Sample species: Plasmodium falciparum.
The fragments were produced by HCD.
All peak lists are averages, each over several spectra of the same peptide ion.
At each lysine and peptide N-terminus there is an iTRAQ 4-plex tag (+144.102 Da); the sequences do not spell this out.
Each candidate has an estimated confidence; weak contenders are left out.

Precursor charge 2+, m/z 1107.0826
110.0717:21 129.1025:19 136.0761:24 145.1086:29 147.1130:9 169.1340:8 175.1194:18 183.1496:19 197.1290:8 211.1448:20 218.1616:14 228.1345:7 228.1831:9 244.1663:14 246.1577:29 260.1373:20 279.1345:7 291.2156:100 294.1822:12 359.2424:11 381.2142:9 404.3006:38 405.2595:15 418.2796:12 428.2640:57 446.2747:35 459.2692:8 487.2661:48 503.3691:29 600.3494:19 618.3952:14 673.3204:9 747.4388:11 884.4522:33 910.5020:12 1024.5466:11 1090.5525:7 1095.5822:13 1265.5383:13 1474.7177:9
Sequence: TLSPPVSYEANYEDVIK
Est. probability: 0.99
Matched intensity: 66%
Bonds covered: 12 of 16
Protein match: Falcipain-3 (FP3, Q8IIL0)
Labelled peaks: y1+ +K at 291.2156, y2+ +I at 404.3006, y3+ +V at 503.3691, y4+ +D at 618.3952, y5+ +E at 747.4388, y6+ +Y at 910.5020, y7+ +N at 1024.5466, y8+ +A at 1095.5822, y11+ +SYE at 1474.7177, y14++ +PPV at 884.4522, b1+ +T at 246.1577, b2+ +L at 359.2424, b3+ +S at 446.2747, b3-H2O+ at 428.2640, a1+ at 218.1616, a3+ at 418.2796, internal PV-CO at 169.1340, internal PV at 197.1290, internal PPV at 294.1822, internal SPPV at 381.2142, internal PPVSYE at 673.3204, Imm-Y at 136.0761, tag ion at 145.1086